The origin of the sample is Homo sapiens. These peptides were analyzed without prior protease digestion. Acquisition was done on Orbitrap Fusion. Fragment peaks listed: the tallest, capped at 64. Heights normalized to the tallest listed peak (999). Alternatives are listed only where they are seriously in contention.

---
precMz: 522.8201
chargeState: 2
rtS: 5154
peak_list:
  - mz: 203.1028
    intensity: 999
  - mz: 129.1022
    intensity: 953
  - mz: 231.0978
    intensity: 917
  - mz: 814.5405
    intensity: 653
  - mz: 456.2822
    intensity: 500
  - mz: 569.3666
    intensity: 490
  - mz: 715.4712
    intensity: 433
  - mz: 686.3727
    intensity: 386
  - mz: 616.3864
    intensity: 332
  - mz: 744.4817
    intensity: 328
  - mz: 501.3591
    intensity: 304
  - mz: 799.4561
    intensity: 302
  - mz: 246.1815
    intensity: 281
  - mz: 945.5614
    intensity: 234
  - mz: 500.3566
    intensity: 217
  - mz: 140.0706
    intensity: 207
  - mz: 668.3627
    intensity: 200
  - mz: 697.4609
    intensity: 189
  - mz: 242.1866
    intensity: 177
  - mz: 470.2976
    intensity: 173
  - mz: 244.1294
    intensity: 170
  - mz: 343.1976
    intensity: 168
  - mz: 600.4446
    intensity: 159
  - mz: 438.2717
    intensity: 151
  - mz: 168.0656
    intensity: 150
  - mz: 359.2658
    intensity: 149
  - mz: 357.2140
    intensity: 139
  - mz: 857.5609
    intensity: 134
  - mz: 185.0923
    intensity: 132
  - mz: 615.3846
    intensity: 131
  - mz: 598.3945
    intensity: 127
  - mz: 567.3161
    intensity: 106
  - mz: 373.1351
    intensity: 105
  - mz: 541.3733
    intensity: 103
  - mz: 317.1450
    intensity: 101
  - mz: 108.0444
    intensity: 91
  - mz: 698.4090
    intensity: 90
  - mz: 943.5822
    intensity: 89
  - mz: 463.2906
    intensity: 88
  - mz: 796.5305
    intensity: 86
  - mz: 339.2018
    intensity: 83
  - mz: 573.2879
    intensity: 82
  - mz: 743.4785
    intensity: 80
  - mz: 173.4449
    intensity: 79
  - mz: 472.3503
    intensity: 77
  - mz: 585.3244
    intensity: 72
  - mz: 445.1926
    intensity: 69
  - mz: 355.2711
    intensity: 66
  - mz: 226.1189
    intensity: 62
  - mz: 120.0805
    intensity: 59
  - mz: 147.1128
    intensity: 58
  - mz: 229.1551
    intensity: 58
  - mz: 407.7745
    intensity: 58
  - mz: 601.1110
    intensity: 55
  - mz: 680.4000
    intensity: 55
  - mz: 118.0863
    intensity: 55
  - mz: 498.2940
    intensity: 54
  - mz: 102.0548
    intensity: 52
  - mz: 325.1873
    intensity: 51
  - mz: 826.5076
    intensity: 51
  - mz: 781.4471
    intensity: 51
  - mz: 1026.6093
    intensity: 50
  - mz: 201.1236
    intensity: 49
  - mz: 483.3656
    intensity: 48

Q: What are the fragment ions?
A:
m/z 118.0863: y1 +V
m/z 246.1815: y2 +K
m/z 359.2658: y3 +L
m/z 472.3503: y4 +I
m/z 600.4446: y5 +K
m/z 715.4712: y6 +D
m/z 814.5405: y7 +V
m/z 407.7745: y7++
m/z 943.5822: y8 +E
m/z 231.0978: b2 +TE
m/z 445.1926: b4 +VD
m/z 573.2879: b5 +K
m/z 686.3727: b6 +I
m/z 799.4561: b7 +L
m/z 229.1551: y2-NH3
m/z 697.4609: y6-H2O
m/z 796.5305: y7-H2O
m/z 463.2906: y8-H2O++
m/z 668.3627: b6-H2O
m/z 781.4471: b7-H2O
m/z 203.1028: a2
m/z 242.1866: int. KI
m/z 244.1294: int. DK
m/z 343.1976: int. VDK
m/z 355.2711: int. KIL
m/z 357.2140: int. DKI
m/z 456.2822: int. VDKI
m/z 470.2976: int. DKIL
m/z 483.3656: int. KILK
m/z 102.0548: E immonium

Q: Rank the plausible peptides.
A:
- TEVDKILKV	99%

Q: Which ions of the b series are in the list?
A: b2, b4, b5, b6 and b7.

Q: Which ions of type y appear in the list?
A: y1, y2, y3, y4, y5, y6, y7 and y8.

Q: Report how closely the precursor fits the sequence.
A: Calculation gives m/z 522.8186, hence an error of +2.9 ppm.

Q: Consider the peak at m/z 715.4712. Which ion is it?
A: For m/z 715.4712, the assignment is y6: the last 6 residues (DKILKV), charge 1+.